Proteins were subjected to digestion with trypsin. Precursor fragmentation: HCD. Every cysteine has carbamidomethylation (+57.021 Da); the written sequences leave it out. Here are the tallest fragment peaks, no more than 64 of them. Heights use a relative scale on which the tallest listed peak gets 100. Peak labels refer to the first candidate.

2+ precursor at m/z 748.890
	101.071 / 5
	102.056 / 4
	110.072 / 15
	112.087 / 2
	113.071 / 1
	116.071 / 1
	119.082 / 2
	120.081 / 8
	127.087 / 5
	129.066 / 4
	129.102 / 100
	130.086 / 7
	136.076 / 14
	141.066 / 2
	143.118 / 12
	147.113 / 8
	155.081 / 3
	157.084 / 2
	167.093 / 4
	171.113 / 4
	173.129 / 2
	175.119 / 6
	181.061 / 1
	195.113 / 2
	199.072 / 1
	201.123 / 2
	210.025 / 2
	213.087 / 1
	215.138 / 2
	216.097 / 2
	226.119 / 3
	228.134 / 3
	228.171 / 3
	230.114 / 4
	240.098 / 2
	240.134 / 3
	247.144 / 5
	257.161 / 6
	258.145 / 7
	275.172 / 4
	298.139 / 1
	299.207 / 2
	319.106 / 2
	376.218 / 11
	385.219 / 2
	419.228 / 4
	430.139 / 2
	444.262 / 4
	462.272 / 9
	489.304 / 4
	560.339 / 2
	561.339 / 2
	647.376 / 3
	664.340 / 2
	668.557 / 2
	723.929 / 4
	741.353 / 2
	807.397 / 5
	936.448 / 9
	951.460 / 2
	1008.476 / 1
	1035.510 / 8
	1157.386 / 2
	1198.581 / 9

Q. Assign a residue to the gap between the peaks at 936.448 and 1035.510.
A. Measured gap 99.062 versus residue mass 99.068: a match to valine (V).

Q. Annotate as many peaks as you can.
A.
ion	m/z
y1 +K	147.113
y2 +Q	275.172
y3 +T	376.218
y4 +L	489.304
y5 +A	560.339
y6 +S	647.376
y7 +C	807.397
y8 +E	936.448
y9 +V	1035.510
y10 +Y	1198.581
b2 +AV	171.113
b3 +K	299.207
b4 +Y	462.272
b5 +V	561.339
b9	1008.476
y1-H2O	129.102
y1-NH3	130.086
y2-H2O	257.161
y2-NH3	258.145
b4-H2O	444.262
a2	143.118
CSA internal	319.106
imm. Q	101.071
imm. E	102.056
imm. Y	136.076

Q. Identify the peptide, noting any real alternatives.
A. AVKYVECSALTQK (99%)

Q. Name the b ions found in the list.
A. b2, b3, b4, b5 and b9.